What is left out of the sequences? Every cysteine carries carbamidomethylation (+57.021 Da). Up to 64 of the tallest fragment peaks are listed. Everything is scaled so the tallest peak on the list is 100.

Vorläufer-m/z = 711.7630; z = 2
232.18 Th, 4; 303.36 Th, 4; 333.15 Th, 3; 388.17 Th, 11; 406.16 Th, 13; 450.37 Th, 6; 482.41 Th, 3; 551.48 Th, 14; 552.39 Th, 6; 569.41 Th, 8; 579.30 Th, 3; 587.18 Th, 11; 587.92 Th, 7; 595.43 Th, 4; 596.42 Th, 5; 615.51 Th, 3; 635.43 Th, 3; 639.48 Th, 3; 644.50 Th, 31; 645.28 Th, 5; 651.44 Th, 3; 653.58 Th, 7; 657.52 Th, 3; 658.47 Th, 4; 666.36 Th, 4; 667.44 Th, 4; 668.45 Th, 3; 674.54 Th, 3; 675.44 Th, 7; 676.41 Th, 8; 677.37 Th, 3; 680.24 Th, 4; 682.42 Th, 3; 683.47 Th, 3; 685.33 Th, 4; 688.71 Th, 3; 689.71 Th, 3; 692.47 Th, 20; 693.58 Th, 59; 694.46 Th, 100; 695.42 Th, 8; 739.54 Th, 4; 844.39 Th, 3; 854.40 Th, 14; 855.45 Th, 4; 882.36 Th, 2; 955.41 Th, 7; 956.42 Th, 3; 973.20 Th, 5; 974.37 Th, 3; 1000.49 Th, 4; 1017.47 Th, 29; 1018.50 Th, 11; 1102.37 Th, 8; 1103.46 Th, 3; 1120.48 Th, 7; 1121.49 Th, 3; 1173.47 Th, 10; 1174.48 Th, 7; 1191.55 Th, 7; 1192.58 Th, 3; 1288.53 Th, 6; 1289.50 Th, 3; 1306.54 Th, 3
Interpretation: M[Oxidation]T[Formyl]EYDCEFANV 50%; alternatively [Formyl]-M[Oxidation]TEYDCEFANV 20%
Peak labels, assuming the first:
232.18 → y_2
303.36 → y_3
450.37 → y_4
579.30 → y_5
739.54 → y_6
854.40 → y_7
1017.47 → y_8
406.16 → b_3
569.41 → b_4
844.39 → b_6
1120.48 → b_8
1191.55 → b_9
1000.49 → y_8-NH3
388.17 → b_3-H2O
551.48 → b_4-H2O
666.36 → b_5-H2O
955.41 → b_7-H2O
1102.37 → b_8-H2O
1173.47 → b_9-H2O
1288.53 → b_10-NH3
552.39 → b_4-H2O isotope
855.45 → y_7 isotope
956.42 → b_7-H2O isotope
1018.50 → y_8 isotope
1103.46 → b_8-H2O isotope
1121.49 → b_8 isotope
1174.48 → b_9-H2O isotope
1192.58 → b_9 isotope
1289.50 → b_10-NH3 isotope

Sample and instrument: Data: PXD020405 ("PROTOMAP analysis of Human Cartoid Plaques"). The sample material stems from Homo sapiens. Recorded for this sample: material: carotid atherosclerotic plaque tissue; clinical group: carotid atherosclerosis; method: SDS-PAGE in-gel tryptic digest, label-free LC-MS/MS; fraction: gel band 21. Proteolytic enzyme: trypsin. MS/MS fragmentation: CID. Fragments were measured at unit resolution, so match them within 0.5 m/z.